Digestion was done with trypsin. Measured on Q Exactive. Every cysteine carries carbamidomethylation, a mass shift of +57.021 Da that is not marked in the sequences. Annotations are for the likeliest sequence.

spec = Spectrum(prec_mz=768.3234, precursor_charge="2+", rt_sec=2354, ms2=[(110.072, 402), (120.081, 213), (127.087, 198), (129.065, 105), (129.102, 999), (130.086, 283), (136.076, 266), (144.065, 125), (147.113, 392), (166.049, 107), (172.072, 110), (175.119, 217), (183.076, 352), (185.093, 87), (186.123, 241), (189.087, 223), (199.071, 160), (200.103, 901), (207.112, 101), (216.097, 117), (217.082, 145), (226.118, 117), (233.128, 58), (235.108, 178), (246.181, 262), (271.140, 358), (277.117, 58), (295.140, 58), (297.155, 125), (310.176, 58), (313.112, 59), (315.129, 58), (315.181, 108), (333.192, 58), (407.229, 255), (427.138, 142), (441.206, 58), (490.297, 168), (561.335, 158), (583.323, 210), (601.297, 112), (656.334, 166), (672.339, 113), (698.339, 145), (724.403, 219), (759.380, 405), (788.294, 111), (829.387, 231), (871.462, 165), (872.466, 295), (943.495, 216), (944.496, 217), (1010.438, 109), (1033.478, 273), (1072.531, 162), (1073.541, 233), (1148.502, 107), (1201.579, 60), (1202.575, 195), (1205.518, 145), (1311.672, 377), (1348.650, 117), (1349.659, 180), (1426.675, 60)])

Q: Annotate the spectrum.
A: y1 147.113, y2 246.181, y5 583.323, y7 829.387, y9 1033.478, y10 1148.502, y11 1205.518, b2 217.082, y1-18 129.102, y1-17 130.086, b2-18 199.071, b3-18 313.112, a2 189.087, imm. H 110.072, imm. F 120.081

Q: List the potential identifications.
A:
* DTNGDGFMDHAEVK - 99%